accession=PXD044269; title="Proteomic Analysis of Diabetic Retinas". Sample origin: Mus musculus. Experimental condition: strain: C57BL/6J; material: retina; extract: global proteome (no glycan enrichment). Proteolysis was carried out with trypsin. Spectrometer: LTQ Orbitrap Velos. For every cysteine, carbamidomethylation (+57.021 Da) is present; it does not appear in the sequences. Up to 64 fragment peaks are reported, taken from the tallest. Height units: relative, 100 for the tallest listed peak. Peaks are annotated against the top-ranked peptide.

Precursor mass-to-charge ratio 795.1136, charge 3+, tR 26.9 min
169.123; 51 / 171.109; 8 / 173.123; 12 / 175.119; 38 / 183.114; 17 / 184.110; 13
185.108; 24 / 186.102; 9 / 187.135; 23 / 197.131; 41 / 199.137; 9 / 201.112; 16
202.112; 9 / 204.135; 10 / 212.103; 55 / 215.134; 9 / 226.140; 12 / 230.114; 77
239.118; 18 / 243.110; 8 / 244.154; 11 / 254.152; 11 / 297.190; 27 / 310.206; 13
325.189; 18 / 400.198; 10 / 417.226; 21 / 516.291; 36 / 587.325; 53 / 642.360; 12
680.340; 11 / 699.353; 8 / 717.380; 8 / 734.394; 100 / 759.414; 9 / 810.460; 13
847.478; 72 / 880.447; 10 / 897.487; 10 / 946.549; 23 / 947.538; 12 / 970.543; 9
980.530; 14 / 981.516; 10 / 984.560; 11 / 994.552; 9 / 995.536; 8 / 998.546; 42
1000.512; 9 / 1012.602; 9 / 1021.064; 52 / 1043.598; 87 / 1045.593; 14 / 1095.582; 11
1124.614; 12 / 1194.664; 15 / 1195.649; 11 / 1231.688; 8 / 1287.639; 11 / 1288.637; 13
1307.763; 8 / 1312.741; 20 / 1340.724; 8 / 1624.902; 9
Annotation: 734.394 y7, 1043.598 y10, 230.114 b3, 847.478 y8, 212.103 b3-H2O, 587.325 y6, 1021.064 y19++, 175.119 y1, 516.291 y5, 297.190 int. KPA, 946.549 y9, 417.226 int. PYR, 1312.741 a13, 325.189 b4-H2O, 984.560 b9, 1624.902 y16, 759.414 b7, 243.110 int. GGQ, 1340.724 b13, 1231.688 y12
ID: GATIPYRPKPASTPVIFAGGQVR (confidence 99%)
Mods: none
Elemental formula: C109H175N31O29
Mass error: +0.7 ppm
Bonds covered: 12 of 22
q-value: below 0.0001
Protein match: Pcbp3 protein (Pcbp3, Q8CFQ6)
Protein positions: 173-195
Organism: Mus musculus
Measured neutral mass: 2382.319 Da
Order not shown by the fragments: G1-T3, P5-R7, P8-K9, P10-A11, S12-T13, G19-V22